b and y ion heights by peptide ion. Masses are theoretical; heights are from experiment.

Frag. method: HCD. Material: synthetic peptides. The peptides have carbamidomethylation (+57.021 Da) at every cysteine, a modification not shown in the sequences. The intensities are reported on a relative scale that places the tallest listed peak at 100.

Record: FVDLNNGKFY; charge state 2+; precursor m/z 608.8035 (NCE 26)
182.08	19	y1
247.14	38	b2
329.15	19	y2
362.17	32	b3
371.68	1	y6^2
444.73	1	b8^2
475.26	4	b4
485.74	1	y8^2
514.27	8	y4
518.27	5	b9^2
535.27	3	y9^2
589.30	3	b5
628.31	10	y5
703.34	3	b6
742.35	26	y6
760.36	2	b7
855.44	16	y7
888.46	11	b8
970.46	100	y8
1035.53	13	b9
1069.53	8	y9

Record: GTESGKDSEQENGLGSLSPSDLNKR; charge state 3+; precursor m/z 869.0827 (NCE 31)
159.08	9	b2
175.12	17	y1
288.12	4	b3
303.21	5	y2
415.23	30	y7^2
417.26	4	y3
458.75	25	y8^2
515.29	6	y9^2
530.34	17	y4
558.80	8	y10^2
587.31	17	y11^2
631.76	5	b12^2
645.37	5	y5
660.27	34	b13^2
672.37	5	y13^2
732.40	7	y6
762.33	5	b8
829.45	100	y7
891.37	10	b9
916.48	66	y8
1023.49	5	y19^2
1029.57	27	y9
1087.54	4	y20^2
1116.60	23	y10
1148.47	9	b11
1173.62	56	y11
1262.51	8	b12
1286.71	6	y12
1319.53	11	b13
1343.73	7	y13

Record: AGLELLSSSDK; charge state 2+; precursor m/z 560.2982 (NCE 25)
129.07	7	b2
147.11	34	y1
242.15	46	b3
371.19	44	b4
436.20	23	y4
484.28	35	b5
496.27	36	y9^2
523.24	98	y5
597.36	20	b6
636.32	95	y6
749.40	100	y7
878.45	72	y8

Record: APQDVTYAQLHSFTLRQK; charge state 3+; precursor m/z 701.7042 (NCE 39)
147.11	24	y1
169.10	26	b2
275.17	3	y2
297.16	11	b3
412.18	13	b4
431.27	10	y3
508.79	19	y8^2
511.25	4	b5
544.36	9	y4
565.33	4	y9^2
612.30	4	b6
629.36	8	y10^2
645.40	22	y5
664.88	19	y11^2
746.41	14	y12^2
792.47	30	y6
796.93	14	y13^2
846.47	11	y14^2
879.50	100	y7
903.98	8	y15^2
1016.56	90	y8
1129.65	43	y9
1257.71	22	y10
1328.74	27	y11
1491.81	9	y12
1592.85	5	y13

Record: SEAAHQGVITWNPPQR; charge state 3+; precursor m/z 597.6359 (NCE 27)
175.12	3	y1
200.62	1	y3^2
217.08	7	b2
249.15	26	y4^2
303.18	1	y2
306.17	4	y5^2
341.15	1	b7^2
359.16	1	b4
390.69	7	b8^2
399.21	4	y6^2
400.23	13	y3
447.23	3	b9^2
449.73	2	y7^2
496.22	4	b5
497.28	100	y4
497.75	11	b10^2
506.27	1	y8^2
590.79	2	b11^2
611.33	54	y5
624.27	5	b6
647.81	2	b12^2
681.30	7	b7
696.34	1	b13^2
716.88	1	y12^2
780.36	33	b8
787.91	5	y14^2
797.41	22	y6
893.45	25	b9
898.45	19	y7
994.50	20	b10
1011.54	5	y8
1180.57	2	b11
1294.62	5	b12

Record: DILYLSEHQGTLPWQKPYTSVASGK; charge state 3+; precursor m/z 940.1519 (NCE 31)
147.11	8	y1
204.13	11	y2
229.12	64	b2
291.17	19	y3
342.20	63	b3
362.20	16	y4
455.24	5	y9^2
461.27	4	y5
505.27	24	b4
519.28	10	y10^2
548.30	8	y6
583.31	2	y11^2
618.35	7	b5
649.35	9	y7
676.35	3	y12^2
724.88	35	y13^2
734.38	7	b13^2
781.42	3	y14^2
812.41	7	y8
834.42	3	b7
860.46	8	y16^2
891.45	9	b15^2
909.47	100	y9
924.49	6	y17^2
955.49	3	b16^2
971.48	8	b8
993.02	18	y18^2
1037.56	24	y10
1057.54	6	y19^2
1099.54	7	b9
1101.05	26	y20^2
1156.56	3	b10
1157.59	19	y21^2
1165.62	9	y11
1239.13	16	y22^2
1257.61	11	b11
1295.67	8	y23^2
1351.70	3	y12
1370.70	26	b12
1448.75	20	y13
1653.83	4	b14

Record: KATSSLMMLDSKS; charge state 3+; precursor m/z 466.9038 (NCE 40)
106.05	100	y1
200.14	86	b2
234.14	59	y2
301.19	13	b3
321.18	63	y3
436.20	60	y4
475.25	33	b5
549.29	53	y5
588.34	69	b6
680.33	31	y6
719.38	32	b7
811.37	11	y7

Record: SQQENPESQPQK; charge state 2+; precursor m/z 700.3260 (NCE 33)
147.11	9	y1
216.10	51	b2
275.17	4	y2
344.16	21	b3
372.22	89	y3
407.21	8	y7^2
464.23	1	y8^2
473.20	15	b4
500.28	5	y4
587.24	4	b5
587.31	17	y5
592.78	3	y10^2
684.29	1	b6
716.36	6	y6
813.41	100	y7
900.37	1	b8
927.45	41	y8
1028.43	4	b9
1056.50	30	y9
1184.55	26	y10

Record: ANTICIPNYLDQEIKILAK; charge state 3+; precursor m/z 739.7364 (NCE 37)
147.11	60	y1
186.09	100	b2
218.15	47	y2
287.14	81	b3
331.23	37	y3
444.32	38	y4
572.41	39	y5
685.50	34	y6
724.41	12	y12^2
772.94	82	y13^2
814.54	17	y7
942.60	28	y8
1057.63	55	y9
1170.71	29	y10
1333.77	24	y11
1447.82	18	y12
1544.87	43	y13